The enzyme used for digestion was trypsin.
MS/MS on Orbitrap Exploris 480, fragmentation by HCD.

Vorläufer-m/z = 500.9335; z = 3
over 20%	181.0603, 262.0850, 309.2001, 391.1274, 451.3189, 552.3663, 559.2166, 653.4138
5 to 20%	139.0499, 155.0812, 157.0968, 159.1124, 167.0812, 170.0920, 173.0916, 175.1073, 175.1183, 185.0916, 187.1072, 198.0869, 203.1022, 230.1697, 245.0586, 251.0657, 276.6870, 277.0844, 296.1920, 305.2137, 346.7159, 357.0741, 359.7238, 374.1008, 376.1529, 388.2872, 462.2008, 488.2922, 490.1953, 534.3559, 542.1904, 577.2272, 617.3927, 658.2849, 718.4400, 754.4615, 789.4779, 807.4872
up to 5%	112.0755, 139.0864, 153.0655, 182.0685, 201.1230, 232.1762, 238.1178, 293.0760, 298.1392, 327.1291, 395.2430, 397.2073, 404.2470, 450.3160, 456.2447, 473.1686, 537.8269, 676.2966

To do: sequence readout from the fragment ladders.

Charge 3+ and m/z 500.9335 put the neutral mass of the precursor at 1499.779 Da.

y ladder, starting at 19.018 for water plus a proton, read from the C-terminus:
y1 451.3189: +432.3011 = K(+304.21)
y2 552.3663: +101.0474 = T
y3 653.4138: +101.0475 = T
y4 754.4615: +101.0477 = T
What remains between the final y ion and the whole peptide (MH+)? 746.32 = an unread stretch

b series (read from the N-terminus; start 1.007, a proton):
b2 262.0850: +261.0777 = a gap (could be C(+57.02) + T, or M(+15.99) + N, in either order)
b3 391.1274: +129.0424 = E
b4 490.1953: +99.0679 = V
b5 577.2272: +87.0319 = S
b6 676.2966: +99.0694 = V

Joining the ladders at b 676.2966 and y 754.4615: 71.04 = A

Result: [261.0777]EVSVATTTK[TMTpro], incomplete where a mass is shown.

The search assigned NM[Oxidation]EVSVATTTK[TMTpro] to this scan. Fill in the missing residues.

NM[Oxidation] weighs 261.078, for the gap of 261.0777.
Peptide mass: 1499.783 Da (calculated).

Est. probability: 99%
Peak annotations: 451.3189 = y1; 552.3663 = y2; 276.6870 = y2++; 653.4138 = y3; 754.4615 = y4; 262.0850 = b2; 391.1274 = b3; 490.1953 = b4; 577.2272 = b5; 676.2966 = b6; 534.3559 = y2-H2O; 807.4872 = y5-H2O; 404.2470 = y5-H2O++; 198.0869 = b2-CH4SO; 245.0586 = b2-NH3; 327.1291 = b3-CH4SO; 374.1008 = b3-NH3; 473.1686 = b4-NH3; 559.2166 = b5-H2O; 658.2849 = b6-H2O; 462.2008 = a4; 155.0812 = int. AT-H2O; 159.1124 = int. VS-CO; 173.0916 = int. AT; 175.1073 = int. TT-CO; 185.0916 = int. TT-H2O; 187.1072 = int. VS; 203.1022 = int. TT; 277.0844 = int. M[Oxidation]E; 376.1529 = int. M[Oxidation]EV; 305.2137 = whole tag